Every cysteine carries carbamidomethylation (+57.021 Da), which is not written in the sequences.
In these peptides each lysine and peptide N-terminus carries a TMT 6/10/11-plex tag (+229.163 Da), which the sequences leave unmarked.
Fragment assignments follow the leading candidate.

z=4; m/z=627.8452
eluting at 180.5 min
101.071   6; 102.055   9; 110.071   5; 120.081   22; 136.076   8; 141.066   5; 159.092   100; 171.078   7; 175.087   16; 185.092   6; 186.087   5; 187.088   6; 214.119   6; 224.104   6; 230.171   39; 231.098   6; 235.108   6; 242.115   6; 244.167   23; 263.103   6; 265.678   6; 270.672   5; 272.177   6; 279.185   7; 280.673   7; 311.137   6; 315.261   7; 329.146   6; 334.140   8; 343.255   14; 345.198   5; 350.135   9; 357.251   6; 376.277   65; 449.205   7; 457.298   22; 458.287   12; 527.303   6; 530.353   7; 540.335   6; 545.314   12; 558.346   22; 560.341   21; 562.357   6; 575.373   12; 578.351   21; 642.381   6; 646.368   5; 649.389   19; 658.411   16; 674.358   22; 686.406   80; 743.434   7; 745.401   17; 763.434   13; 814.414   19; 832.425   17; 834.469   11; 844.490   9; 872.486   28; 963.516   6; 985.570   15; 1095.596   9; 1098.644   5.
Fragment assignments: y1 +K (376.28); y2 +W[Oxidation] (578.35); y3 +A (649.39); y4 +N (763.43); y5 +A (834.47); y6 +E (963.52); b1 +I (343.26); b2 +N (457.30); b3 +T (558.35); b4 +Q (686.41); b5 +W (872.49); b6 +L (985.57); b7 +L (1098.64); y2-H2O (560.34); b3-H2O (540.34); a1 (315.26); a3 (530.35); a4 (658.41); a5 (844.49); int AN (186.09); int TE (231.10); Imm-Q (101.07); Imm-E (102.06); Imm-W (159.09); whole tag (230.17)
Proposed sequence: INTQWLLTSGTTEANAW[Oxidation]K
Conf.: fair, 75%
Close rivals: other [speculative, 25%]
Measured neutral mass: 2507.352 Da

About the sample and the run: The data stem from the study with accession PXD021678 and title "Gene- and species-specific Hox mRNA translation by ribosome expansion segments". The sample derives from Mus musculus. The study asks how a stem-loop in the 5' UTR of mouse Hoxa9 mRNA recruits ribosomes through rRNA expansion segment ES9S. RNA-protein complexes were pulled down with 4xS1m-aptamer fusion RNAs (Hoxa9 elements P3 and P4 in C3H/10T1/2 cell lysate; Hoxa9 IRES180 and an unrelated viral IRES in E11.5 embryo lysate) against an aptamer-only control, and quantified by TMT 6plex. Recorded for this sample: strain: C3H/10T1/2; material: cell lysate; extract: 4xS1m aptamer RNA pulldown, RNase A eluate. Digestion was done with trypsin. The fragmentation method was HCD, and the measurements were made on LTQ Orbitrap Elite.